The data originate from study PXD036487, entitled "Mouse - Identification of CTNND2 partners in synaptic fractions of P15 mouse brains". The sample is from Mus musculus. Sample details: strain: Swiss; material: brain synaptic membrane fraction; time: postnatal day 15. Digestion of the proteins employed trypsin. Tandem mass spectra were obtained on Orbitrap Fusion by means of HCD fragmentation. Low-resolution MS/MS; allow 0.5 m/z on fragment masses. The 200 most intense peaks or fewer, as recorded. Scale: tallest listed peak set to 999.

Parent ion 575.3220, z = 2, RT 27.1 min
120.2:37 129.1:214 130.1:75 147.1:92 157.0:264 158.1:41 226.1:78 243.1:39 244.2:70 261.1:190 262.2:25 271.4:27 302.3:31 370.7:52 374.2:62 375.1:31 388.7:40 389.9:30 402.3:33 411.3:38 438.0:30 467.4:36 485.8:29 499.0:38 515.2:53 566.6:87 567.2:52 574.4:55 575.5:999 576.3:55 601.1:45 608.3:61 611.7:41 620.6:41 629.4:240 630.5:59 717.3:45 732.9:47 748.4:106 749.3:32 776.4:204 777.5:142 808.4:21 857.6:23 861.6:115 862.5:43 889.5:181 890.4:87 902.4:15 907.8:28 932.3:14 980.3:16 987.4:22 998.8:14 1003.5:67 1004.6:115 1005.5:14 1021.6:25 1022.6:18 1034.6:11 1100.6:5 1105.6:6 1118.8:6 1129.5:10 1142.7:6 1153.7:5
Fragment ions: y1 147.1 | y2 261.1 | y3 374.2 | y6 748.4 | b4 402.3 | b5 515.2 | b6 629.4 | b7 776.4 | b7(2+) 388.7 | b8 889.5 | b9 1003.5 | y2-H2O 243.1 | y2-NH3 244.2 | a1 129.1 | p-H2O(2+) 566.6 | imm(F) 120.2 | b6+i 630.5 | y6+i 749.3 | b8+i 890.4
Call: RASSLNFLNK
Probability: 99%
Mods: none | Precursor error: -0.7 ppm | Share of listed intensity explained: 39% | Protein's organism: Mus musculus | Measured neutral mass: 1148.629 Da | Order not shown by the fragments: R1-S4